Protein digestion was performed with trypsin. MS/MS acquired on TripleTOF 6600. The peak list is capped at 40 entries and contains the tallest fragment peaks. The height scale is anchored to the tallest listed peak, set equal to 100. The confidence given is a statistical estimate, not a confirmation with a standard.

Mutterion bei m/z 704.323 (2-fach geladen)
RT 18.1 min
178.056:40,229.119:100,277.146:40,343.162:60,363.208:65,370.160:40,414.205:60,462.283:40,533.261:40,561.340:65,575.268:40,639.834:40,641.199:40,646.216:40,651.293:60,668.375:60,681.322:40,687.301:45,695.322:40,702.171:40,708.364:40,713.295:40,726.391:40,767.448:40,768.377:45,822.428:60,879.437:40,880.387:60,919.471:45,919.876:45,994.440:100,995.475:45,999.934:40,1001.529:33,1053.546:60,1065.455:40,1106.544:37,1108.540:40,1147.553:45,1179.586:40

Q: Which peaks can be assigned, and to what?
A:
561.340: y5
708.364: y6 +M(ox)
822.428: y7 +N
879.437: y8 +G
533.261: y10^2+ +AD
229.119: b2 +DL
343.162: b3 +N
414.205: b4 +A
695.322: precursor-18^2+

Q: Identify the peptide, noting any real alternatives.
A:
1) DLNADGNM(ox)VVSTR [0.90]